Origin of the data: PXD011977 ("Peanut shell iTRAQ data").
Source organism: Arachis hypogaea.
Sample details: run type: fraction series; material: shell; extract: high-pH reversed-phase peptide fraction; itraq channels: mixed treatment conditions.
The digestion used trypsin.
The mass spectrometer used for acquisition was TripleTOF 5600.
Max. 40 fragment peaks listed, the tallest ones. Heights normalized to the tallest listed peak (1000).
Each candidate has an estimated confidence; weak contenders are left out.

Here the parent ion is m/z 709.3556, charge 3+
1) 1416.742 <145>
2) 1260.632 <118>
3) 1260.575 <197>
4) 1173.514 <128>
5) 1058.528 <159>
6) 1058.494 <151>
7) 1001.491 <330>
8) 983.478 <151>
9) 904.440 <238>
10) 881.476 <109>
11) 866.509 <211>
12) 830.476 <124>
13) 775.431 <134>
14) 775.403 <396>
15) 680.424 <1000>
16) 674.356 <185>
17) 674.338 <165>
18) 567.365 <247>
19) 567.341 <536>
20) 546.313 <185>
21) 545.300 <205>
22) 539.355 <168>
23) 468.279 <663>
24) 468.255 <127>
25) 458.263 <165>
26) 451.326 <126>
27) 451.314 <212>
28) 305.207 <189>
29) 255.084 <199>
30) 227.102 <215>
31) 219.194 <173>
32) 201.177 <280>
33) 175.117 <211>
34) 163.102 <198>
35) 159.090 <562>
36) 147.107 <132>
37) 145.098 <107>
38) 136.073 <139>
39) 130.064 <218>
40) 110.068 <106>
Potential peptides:
  [iTRAQ8plex]-YVLWSN[Deamidated]GPETESPSVR: 90%
  [iTRAQ8plex]-YVLWSNGPETESPSVR picked at isotope +1: 5%
The extra dalton could be deamidation or an isotope peak.
Share of listed intensity explained: 60% | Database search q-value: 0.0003 | Observed mass: 2125.045 Da | Order taken from the database: S5-N6, S12-V15
Annotated peaks (top candidate):
1) 1416.742 <145> <none>
2) 1260.632 <118> <none>
3) 1260.575 <197> <y12>
4) 1173.514 <128> <none>
5) 1058.528 <159> <none>
6) 1058.494 <151> <y10>
7) 1001.491 <330> <y9>
8) 983.478 <151> <y9-H2O>
9) 904.440 <238> <y8>
10) 881.476 <109> <none>
11) 866.509 <211> <b4>
12) 830.476 <124> <none>
13) 775.431 <134> <none>
14) 775.403 <396> <y7>
15) 680.424 <1000> <b3>
16) 674.356 <185> <none>
17) 674.338 <165> <y6>
18) 567.365 <247> <none>
19) 567.341 <536> <b2>
20) 546.313 <185> <none>
21) 545.300 <205> <y5>
22) 539.355 <168> <a2>
23) 468.279 <663> <b1>
24) 468.255 <127> <none>
25) 458.263 <165> <none>
26) 451.326 <126> <none>
27) 451.314 <212> <none>
28) 305.207 <189> <none>
29) 255.084 <199> <none>
30) 227.102 <215> <int(PE)>
31) 219.194 <173> <none>
32) 201.177 <280> <none>
33) 175.117 <211> <y1>
34) 163.102 <198> <none>
35) 159.090 <562> <immonium W>
36) 147.107 <132> <none>
37) 145.098 <107> <none>
38) 136.073 <139> <immonium Y>
39) 130.064 <218> <none>
40) 110.068 <106> <none>